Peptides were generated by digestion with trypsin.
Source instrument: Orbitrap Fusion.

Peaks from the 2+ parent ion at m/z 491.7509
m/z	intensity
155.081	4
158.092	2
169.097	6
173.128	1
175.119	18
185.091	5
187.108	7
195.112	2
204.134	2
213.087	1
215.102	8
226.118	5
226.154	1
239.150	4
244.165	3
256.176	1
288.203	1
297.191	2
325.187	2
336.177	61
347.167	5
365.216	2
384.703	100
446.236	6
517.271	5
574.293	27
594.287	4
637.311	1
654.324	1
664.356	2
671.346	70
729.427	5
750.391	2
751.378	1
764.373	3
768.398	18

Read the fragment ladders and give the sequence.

The precursor appears at m/z 491.7509 with charge 2+; its neutral mass is 981.487 Da.

Reading the y ions from the C-terminus, with water plus a proton (19.018) as the start:
y1 175.119: +156.101 = R
y3 347.167: +172.048 = a gap consistent with D + G
y4 446.236: +99.069 = V
y5 517.271: +71.035 = A
y6 574.293: +57.022 = G
y7 671.346: +97.053 = P
y8 768.398: +97.052 = P
Last y -> MH+ (whole peptide): 214.10 = a gap consistent with D + V

Result: {214.10}PPGAV{172.048}R, incomplete where a mass is shown.

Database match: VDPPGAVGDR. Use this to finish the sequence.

VD accounts for the 214.10 gap (calc. 214.095).
GD accounts for the 172.048 gap (calc. 172.048).
Whole peptide: calculated 981.488 Da, measured 981.487.

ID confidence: 99%
Identified fragments:
mz,ion
175.119,y1
347.167,y3
446.236,y4
517.271,y5
574.293,y6
671.346,y7
336.177,y7²⁺
768.398,y8
384.703,y8²⁺
215.102,b2
158.092,y1-NH3
654.324,y7-NH3
750.391,y8-H2O
751.378,y8-NH3
187.108,a2
155.081,int PG
185.091,int DP-CO
195.112,int PP
213.087,int DP
226.118,int PGA
325.187,int PGAV